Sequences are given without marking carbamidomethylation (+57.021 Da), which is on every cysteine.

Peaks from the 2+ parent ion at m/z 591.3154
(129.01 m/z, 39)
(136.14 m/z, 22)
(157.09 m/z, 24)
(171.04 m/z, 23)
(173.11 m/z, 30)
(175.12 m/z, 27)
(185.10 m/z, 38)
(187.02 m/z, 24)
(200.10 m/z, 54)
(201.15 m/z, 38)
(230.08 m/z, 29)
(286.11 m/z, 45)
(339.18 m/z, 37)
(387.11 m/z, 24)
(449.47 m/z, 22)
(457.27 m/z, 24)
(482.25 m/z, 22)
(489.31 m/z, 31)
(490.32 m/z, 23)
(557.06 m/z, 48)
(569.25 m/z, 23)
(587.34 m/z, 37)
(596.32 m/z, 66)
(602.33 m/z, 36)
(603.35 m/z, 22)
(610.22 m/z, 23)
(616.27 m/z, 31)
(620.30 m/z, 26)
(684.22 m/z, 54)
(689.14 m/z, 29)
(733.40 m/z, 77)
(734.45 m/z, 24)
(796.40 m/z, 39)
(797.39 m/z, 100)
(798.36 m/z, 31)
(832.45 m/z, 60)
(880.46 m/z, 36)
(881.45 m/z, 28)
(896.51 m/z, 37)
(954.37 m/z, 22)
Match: DGLVLDM(ox)FKK (prob. 99%)
Modifications: oxidation on M7
Calculated mass: 1180.6162 Da
Cleavages seen: 5 of 9
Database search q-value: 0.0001
Organism: Trichodesmium erythraeum
Precursor neutral mass: 1180.616 Da
Order not shown by the fragments: D1-G2, M7-K10
Explained peaks:
  569.25 y4
  684.22 y5
  797.39 y6
  896.51 y7
  173.11 b2
  286.11 b3
  129.01 y1-H2O
  798.36 y6 isotope

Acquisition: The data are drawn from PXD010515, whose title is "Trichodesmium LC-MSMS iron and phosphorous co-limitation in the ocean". The sample was taken from Trichodesmium erythraeum IMS101. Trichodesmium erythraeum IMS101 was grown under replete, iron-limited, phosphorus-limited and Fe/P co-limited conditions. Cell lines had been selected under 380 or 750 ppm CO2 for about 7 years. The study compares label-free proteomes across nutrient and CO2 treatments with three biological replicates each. Experimental condition: strain: IMS101. Protein cleavage by trypsin. Measurements were performed with Orbitrap Fusion as the instrument. Expect fragment mass errors of up to 0.5 m/z.